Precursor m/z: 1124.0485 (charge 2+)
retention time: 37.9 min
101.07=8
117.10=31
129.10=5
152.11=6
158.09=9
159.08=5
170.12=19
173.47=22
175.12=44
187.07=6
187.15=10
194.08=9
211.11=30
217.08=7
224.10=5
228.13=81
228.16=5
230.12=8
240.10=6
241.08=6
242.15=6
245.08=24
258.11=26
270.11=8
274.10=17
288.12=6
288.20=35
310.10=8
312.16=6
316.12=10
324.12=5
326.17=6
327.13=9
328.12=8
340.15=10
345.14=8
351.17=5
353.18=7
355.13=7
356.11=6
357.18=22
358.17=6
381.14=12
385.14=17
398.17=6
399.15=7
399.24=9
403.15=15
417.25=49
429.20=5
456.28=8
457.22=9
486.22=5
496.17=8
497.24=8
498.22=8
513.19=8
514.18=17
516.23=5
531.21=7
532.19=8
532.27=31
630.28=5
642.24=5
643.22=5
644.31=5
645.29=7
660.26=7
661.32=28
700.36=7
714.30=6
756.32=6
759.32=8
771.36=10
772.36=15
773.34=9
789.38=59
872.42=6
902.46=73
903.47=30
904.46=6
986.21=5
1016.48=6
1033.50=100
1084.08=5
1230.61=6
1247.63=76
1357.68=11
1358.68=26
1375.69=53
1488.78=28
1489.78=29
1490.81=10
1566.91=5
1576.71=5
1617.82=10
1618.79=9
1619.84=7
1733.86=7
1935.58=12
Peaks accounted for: 101.07 [Imm-Q], 158.09 [y1-NH3], 159.08 [SA internal], 175.12 [y1], 187.07 [AD internal], 211.11 [b2-NH3], 217.08 [ES internal], 228.13 [b2], 230.12 [QE-CO internal], 240.10 [QE-H2O internal], 242.15 [LQ internal], 245.08 [DE internal], 258.11 [QE internal], 270.11 [ESA-H2O internal], 274.10 [SAD internal], 288.12 [ESA internal], 288.20 [y2], 316.12 [ADE internal], 327.13 [QES-H2O internal], 340.15 [b3-NH3], 345.14 [QES internal], 357.18 [b3], 403.15 [ESAD internal], 417.25 [y3], 429.20 [ADEL internal], 456.28 [LQK(+86.04) internal], 486.22 [DELQ internal], 497.24 [b5-H2O], 498.22 [b5-NH3], 532.27 [y4], 630.28 [b6], 661.32 [y5], 759.32 [b7], 771.36 [y6-H2O], 789.38 [y6], 902.46 [y7], 1016.48 [y8-NH3], 1033.50 [y8], 1230.61 [y9-NH3], 1247.63 [y9], 1357.68 [y10-H2O], 1358.68 [y10-NH3], 1375.69 [y10], 1488.78 [y11], 1489.78 [y11 M+1], 1617.82 [y12]
Shortlist:
* VQESADELQK(+86.04)MLQEDELR, 0.90
Modified residues: hydroxyisobutyrylation on K10; Mass error: +3.9 ppm; Share of listed intensity explained: 69%; Backbone bonds with an ion: 14 of 17; Source protein: ADP-ribosylation factor 5 (Arf5, P84084); Location: 100-117; Species: Mus musculus; Precursor neutral mass: 2246.082 Da; Residues the ladder does not order: V1-Q2, S4-D6

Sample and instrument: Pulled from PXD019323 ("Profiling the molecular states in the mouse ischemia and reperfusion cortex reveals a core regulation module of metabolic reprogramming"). The material is from Mus musculus. The sample was digested using trypsin. Mass spectrometer Q Exactive Plus, fragmentation HCD.